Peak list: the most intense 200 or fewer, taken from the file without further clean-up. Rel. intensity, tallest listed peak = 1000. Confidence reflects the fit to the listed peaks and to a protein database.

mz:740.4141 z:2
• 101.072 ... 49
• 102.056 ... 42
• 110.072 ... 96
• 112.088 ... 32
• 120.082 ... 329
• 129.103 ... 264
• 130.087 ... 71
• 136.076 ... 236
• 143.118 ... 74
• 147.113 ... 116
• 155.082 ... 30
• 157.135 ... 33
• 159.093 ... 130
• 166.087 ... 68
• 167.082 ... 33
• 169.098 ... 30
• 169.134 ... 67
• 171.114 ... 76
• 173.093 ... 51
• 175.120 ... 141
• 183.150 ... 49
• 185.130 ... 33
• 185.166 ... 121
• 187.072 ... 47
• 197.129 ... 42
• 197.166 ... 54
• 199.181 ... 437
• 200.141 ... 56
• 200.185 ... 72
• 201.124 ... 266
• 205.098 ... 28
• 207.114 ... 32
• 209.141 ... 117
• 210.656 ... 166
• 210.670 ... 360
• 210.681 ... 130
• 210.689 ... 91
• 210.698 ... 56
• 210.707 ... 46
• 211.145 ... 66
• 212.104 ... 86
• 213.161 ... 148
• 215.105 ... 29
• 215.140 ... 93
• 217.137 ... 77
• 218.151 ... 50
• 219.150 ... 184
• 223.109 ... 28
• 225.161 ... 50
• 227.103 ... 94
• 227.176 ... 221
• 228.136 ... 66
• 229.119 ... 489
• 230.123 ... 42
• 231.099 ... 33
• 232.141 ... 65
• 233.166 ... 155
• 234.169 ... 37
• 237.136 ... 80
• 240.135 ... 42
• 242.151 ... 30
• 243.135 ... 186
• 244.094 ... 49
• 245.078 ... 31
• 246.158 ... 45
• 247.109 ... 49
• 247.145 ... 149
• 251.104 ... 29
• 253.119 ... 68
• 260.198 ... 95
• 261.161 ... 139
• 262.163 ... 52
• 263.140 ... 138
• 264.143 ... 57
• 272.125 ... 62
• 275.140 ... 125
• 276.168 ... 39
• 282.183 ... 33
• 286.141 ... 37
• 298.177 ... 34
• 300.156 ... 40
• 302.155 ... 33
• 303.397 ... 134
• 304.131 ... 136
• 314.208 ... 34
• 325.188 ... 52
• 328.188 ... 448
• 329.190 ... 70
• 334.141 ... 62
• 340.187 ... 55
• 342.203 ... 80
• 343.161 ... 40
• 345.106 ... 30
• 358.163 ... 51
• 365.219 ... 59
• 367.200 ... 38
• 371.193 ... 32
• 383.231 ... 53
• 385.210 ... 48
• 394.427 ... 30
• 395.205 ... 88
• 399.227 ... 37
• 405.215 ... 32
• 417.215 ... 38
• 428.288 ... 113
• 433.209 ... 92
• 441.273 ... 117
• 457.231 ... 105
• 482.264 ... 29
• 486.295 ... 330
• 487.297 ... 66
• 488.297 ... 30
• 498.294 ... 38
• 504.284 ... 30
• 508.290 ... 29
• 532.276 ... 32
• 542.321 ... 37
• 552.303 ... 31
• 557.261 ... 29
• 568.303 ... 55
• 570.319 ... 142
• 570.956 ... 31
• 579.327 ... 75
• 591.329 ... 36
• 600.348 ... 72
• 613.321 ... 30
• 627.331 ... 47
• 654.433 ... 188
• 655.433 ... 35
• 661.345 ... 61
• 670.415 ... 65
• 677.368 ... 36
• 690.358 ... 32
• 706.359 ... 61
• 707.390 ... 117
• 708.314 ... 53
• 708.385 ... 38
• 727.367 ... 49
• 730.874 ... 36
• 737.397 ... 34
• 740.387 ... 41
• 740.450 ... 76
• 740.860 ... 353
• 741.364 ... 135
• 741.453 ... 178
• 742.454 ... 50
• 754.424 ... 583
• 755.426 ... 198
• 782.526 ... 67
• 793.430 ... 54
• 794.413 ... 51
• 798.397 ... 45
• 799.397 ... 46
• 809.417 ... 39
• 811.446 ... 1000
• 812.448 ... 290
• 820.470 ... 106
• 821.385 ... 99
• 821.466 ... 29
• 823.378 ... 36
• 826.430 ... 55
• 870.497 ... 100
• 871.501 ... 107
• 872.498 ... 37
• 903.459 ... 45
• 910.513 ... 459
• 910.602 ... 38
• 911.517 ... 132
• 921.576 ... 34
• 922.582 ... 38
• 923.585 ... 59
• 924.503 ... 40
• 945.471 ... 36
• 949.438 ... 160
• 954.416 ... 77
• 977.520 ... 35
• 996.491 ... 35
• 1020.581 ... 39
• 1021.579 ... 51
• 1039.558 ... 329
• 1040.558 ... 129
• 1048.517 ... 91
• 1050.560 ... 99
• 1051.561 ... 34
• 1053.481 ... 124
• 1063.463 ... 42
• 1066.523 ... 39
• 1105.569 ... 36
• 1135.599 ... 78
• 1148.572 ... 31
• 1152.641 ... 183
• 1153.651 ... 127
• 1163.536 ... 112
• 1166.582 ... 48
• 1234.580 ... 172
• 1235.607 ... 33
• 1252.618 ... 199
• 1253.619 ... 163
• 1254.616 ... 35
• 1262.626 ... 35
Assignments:
- y1, 175.120
- y2, 276.168
- y6, 600.348
- y8, 754.424
- y9, 811.446
- y10, 910.513
- y11, 1039.558
- y12, 1152.641
- b2, 229.119
- b3, 328.188
- b4, 441.273
- b5, 570.319
- y8-17, 737.397
- y9-18, 793.430
- y9-17, 794.413
- b5-18, 552.303
- a2, 201.124
- a5, 542.321
- int GPG, 212.104
- int GGI, 228.136
- int EVG, 286.141
- int PGGI, 325.188
- int VLE, 342.203
- int LEVG, 399.227
- immonium E, 102.056
- immonium R-17, 112.088
- b2 13C, 230.123
- b3 13C, 329.190
- y8 13C, 755.426
- y9 13C, 812.448
- y10 13C, 911.517
- y11 13C, 1040.558
- y12 13C, 1153.651
Proposed peptide: DLVLEVGPGPGGITR - 99%
Mass error: +2.9 ppm
Intensity explained: 31%
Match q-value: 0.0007
Protein: Dimethyladenosine transferase 1, mitochondrial (mtTFB1, Q9VTM5)
Observed mass: 1478.814 Da
Order taken from the database: D1-L2, P8-G9, P10-I13

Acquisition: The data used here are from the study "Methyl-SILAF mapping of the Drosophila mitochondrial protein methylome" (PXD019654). Source organism: Drosophila melanogaster. For digestion, trypsin was used. MS/MS fragmentation: HCD.